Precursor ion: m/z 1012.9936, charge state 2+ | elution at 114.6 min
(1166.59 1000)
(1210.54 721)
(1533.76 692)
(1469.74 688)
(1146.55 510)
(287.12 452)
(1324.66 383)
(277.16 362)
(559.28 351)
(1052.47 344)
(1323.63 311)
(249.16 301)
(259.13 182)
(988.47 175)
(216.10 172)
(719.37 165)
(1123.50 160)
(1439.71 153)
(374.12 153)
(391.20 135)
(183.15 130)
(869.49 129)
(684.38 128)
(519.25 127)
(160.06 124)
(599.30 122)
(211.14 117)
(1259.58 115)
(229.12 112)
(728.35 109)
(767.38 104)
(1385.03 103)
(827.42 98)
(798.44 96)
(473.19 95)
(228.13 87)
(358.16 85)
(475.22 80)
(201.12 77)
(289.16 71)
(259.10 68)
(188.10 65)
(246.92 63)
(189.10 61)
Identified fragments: a2 249.16, b2 277.16, y2 289.16, b3 391.20, b4-NH3 475.22, y4 519.25, b6-H2O 684.38, y6 719.37, y14++ 767.38, b7-NH3 798.44, y9-CH4SO 988.47, y9 1052.47, y10 1123.50, y11-CH4SO 1146.55, y11 1210.54, y12 1323.63, y14 1533.76
Leading candidate: YLNTPIISAAM[Oxidation]DTVTENR (strong, 90%)
Modified residues: oxidation on M11
Elemental formula: C86H141N23O31S
Error: -7.8 ppm
Backbone bonds with an ion: 10 of 17
Protein's organism: Bdellovibrio bacteriovorus

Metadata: Sample details: organism: Bdellovibrio bacteriovorus; material: cells; extract: whole cell extract; method: Q Exactive, HCD, 120 min gradient. Digestion of the proteins employed trypsin. Fragmented by HCD.